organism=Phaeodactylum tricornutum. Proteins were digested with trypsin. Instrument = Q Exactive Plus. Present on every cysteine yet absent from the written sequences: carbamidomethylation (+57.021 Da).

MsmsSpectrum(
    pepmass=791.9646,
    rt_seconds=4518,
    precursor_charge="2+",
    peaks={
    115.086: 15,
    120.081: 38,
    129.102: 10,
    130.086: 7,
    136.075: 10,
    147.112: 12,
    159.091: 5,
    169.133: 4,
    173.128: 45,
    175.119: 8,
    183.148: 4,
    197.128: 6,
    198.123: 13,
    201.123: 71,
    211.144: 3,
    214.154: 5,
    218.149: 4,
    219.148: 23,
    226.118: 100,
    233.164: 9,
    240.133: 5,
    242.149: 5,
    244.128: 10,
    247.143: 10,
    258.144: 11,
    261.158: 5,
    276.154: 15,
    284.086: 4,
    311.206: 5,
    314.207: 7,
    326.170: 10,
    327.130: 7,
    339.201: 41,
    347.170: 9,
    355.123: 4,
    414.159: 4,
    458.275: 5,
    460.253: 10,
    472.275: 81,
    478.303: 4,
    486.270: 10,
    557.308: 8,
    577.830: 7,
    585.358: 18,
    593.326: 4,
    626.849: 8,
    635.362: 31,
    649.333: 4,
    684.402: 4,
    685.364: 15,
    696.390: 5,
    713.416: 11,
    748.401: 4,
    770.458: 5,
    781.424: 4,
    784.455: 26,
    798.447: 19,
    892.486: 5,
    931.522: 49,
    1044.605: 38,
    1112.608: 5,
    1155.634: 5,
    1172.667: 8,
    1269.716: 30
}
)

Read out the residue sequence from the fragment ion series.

The precursor ion (m/z 791.9646, charge 2+) has a neutral mass of 1581.915 Da.

y ladder from the C-terminus, baseline water + proton = 19.018:
y1 147.112: +128.094 = K
y2 276.154: +129.042 = E
y4 472.275: +196.121 = a gap (could be P + V, in either order)
y5 585.358: +113.083 = L/I
y6 713.416: +128.058 = Q
y7 784.455: +71.039 = A
y8 931.522: +147.067 = F
y9 1044.605: +113.083 = L/I
y10 1172.667: +128.062 = Q
y11 1269.716: +97.049 = P
Difference between MH+ and the last y ion: 313.21 = unidentified residues

b-ion series, N-terminus onward, starting at 1.007 (a proton):
b2 201.123: +200.116 = a gap (could be L/I + S, or T + V, in either order)
b3 314.207: +113.084 = L/I

Reading, N- to C-terminus: <gap 200.116>LPQLFAQL<gap 196.121>EK (unresolved stretches are given as masses). Leu and Ile weigh the same, so both are written L.

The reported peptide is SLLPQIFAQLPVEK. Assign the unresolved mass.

Gap 200.116 -> SL (200.116)
Gap 196.121 -> PV (196.121)
Whole peptide: calculated 1581.913 Da, measured 1581.915.

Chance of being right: 99%
Annotation: 147.11 y1 +K, 276.15 y2 +E, 472.28 y4 +PV, 585.36 y5 +L, 713.42 y6 +Q, 784.46 y7 +A, 931.52 y8 +F, 1044.61 y9 +I, 1172.67 y10 +Q, 1269.72 y11 +P, 635.36 y11++, 201.12 b2 +SL, 314.21 b3 +L, 129.10 y1-H2O, 130.09 y1-NH3, 258.14 y2-H2O, 696.39 y6-NH3, 1155.63 y10-NH3, 577.83 y10-H2O++, 626.85 y11-NH3++, 173.13 a2, 169.13 int PV-CO, 183.15 int LP-CO, 197.13 int PV, 198.12 int PQ-CO, 211.14 int LP, 214.15 int QI-CO, 226.12 int PQ, 233.16 int IF-CO, 242.15 int QI, 261.16 int IF, 326.17 int PVE, 339.20 int LPQ, 347.17 int FAQ, 460.25 int QIFA, 486.27 int PQIF, 557.31 int PQIFA, 685.36 int PQIFAQ, 120.08 imm F